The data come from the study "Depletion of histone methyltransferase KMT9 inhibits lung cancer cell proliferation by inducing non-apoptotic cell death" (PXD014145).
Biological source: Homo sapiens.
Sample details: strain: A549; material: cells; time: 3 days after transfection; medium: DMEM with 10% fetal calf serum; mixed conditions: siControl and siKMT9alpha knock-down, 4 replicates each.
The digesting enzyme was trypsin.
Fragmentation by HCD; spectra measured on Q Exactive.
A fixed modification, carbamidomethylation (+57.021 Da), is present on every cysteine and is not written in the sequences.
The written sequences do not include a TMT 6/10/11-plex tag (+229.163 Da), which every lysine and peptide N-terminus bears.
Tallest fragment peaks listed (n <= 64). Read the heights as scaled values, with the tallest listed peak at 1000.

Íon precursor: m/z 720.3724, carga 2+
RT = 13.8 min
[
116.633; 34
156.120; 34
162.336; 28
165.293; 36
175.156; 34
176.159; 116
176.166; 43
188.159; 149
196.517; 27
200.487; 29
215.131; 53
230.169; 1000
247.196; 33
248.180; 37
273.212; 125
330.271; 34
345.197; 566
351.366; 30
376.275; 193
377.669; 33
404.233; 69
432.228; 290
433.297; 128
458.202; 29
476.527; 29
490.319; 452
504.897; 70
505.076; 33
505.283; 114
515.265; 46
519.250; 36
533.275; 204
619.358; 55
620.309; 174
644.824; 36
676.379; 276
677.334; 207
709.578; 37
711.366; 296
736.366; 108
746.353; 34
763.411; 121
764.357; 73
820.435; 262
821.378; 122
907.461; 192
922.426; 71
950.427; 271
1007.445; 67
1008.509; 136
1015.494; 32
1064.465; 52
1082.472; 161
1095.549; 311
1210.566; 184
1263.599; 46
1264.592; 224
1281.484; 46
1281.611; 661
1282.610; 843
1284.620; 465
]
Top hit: DSTSGSGEGGK
P(correct): 99%
Molecular formula: C52[13C]8H100N14[15N]2O24
Bonds covered: 10 of 10
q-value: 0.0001
Protein: DnaJ homolog subfamily B member 14 (DNAJB14, Q8TBM8)
Position in protein: 80-90
Species: Homo sapiens
Observed mass: 1438.730 Da
Order not fixed by the main ion series: none
Peak labels:
- y1+, 376.275
- y2+, 433.297
- y3+, 490.319
- y4+, 619.358
- y5+, 676.379
- y6+, 763.411
- y7+, 820.435
- y8+, 907.461
- y9+, 1008.509
- y10+, 1095.549
- b1+, 345.197
- b2+, 432.228
- b3+, 533.275
- b4+, 620.309
- b5+, 677.334
- b6+, 764.357
- b7+, 821.378
- b8+, 950.427
- b9+, 1007.445
- b10+, 1064.465
- b3-H2O+, 515.265
- b6-H2O+, 746.353
- a2+, 404.233
- a3+, 505.283
- a6+, 736.366
- a8+, 922.426
- p-H2O++, 711.366
- cleaved tag, 230.169